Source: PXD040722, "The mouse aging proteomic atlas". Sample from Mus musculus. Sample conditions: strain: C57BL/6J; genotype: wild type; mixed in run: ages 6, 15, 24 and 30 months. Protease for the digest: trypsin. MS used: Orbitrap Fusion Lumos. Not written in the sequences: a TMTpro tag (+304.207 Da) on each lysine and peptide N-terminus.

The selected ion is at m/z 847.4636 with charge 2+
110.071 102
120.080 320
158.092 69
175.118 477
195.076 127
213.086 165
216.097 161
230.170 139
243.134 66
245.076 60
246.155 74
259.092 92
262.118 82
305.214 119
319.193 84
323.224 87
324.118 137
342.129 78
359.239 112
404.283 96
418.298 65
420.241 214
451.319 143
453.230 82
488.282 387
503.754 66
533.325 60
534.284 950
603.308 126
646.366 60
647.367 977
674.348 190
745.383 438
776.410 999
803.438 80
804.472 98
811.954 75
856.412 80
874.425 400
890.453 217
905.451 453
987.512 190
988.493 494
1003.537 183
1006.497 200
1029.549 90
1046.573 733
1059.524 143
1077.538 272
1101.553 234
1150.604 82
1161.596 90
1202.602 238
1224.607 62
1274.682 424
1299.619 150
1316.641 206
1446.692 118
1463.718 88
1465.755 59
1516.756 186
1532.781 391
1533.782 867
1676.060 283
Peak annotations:
m/z 175.118: y(1) +R
m/z 804.472: y(6)
m/z 1046.573: y(8) +QN
m/z 1161.596: y(9) +D
m/z 1274.682: y(10) +L
m/z 420.241: b(1) +D
m/z 533.325: b(2) +L
m/z 776.410: b(4) +DQ
m/z 890.453: b(5) +N
m/z 1003.537: b(6) +L
m/z 1150.604: b(7) +F
m/z 158.092: y(1)-17
m/z 1029.549: y(8)-17
m/z 120.080: immonium F
m/z 305.214: tag ion
First choice: DLDQNLFQQLR, probability 99%
Calculated mass: 1692.9120 Da
Backbone bonds with an ion: 8 of 10
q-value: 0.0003
Stretches of unproven order: Q8-L10